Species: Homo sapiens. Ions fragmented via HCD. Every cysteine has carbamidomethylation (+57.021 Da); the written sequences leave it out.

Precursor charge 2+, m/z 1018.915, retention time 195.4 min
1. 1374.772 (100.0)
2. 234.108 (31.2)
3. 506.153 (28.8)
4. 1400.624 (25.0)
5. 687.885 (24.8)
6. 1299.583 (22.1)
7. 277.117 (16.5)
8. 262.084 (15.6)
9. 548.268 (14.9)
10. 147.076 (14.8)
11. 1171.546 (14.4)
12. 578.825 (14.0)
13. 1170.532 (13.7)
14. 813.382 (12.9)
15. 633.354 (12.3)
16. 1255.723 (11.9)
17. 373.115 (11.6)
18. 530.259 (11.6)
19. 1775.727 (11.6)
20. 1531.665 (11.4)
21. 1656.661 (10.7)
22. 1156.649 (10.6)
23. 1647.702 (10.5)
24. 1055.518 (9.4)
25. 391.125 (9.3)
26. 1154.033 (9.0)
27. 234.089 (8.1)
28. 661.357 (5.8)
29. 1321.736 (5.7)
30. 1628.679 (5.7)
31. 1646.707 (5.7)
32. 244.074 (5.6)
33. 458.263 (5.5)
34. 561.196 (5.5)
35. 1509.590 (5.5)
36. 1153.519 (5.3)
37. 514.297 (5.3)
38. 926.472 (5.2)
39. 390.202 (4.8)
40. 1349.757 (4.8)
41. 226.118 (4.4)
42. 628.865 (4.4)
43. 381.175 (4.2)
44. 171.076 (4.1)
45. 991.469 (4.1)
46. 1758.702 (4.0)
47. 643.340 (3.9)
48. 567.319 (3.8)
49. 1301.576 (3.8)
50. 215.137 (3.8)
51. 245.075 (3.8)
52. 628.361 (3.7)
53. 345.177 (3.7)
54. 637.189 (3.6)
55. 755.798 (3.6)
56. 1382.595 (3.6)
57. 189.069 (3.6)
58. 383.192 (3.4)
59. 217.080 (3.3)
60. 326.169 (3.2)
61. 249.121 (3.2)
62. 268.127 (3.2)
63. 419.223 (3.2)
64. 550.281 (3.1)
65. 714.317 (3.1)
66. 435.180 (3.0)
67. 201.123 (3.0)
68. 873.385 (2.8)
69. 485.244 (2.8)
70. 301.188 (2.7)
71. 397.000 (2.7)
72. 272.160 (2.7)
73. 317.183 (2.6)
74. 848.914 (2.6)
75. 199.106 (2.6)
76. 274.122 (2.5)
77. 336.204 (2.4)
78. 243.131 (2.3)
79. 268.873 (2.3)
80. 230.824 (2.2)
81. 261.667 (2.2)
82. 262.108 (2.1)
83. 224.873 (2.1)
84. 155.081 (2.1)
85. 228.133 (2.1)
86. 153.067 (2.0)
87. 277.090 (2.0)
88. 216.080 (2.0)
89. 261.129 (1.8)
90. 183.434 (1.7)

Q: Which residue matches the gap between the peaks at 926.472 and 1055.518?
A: They sit 129.046 apart, and that matches glutamate (E) (residue mass 129.043).

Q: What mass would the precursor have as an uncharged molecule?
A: In daltons, 2035.815, from (m/z − 1.00728) × 2.

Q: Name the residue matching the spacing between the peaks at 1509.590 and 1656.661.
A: Spacing 147.071 -> phenylalanine (F), residue mass 147.068.

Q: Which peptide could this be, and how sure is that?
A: CTEDMTEDELREFFSQ
Reliability: firm, 99%

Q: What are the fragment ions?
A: 147.076 y1, 215.137 internal EL-CO, 217.080 y2-NH3, 234.089 a2, 234.108 y2, 243.131 internal EL, 244.074 b2-H2O, 245.075 internal ED, 249.121 internal EF-CO, 262.084 b2, 277.117 internal EF, 373.115 b3-H2O, 381.175 y3, 391.125 b3, 506.153 b4, 637.189 b5, 813.382 y6, 926.472 y7, 1055.518 y8, 1153.519 y9-NH3, 1170.532 y9, 1171.546 y9 13C, 1299.583 y10, 1382.595 y11-H2O, 1400.624 y11, 1509.590 b12, 1531.665 y12, 1628.679 y13-H2O, 1646.707 y13, 1647.702 y13 13C, 1656.661 b13, 1758.702 y14-NH3, 1775.727 y14

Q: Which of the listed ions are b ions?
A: b2, b3, b4, b5, b12 and b13.

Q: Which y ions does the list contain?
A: y1, y2, y3, y6, y7, y8, y9, y10, y11, y12, y13 and y14.

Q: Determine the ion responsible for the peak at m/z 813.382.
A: The signal at m/z 813.382 corresponds to y6, namely the last 6 residues (REFFSQ), charge 1+.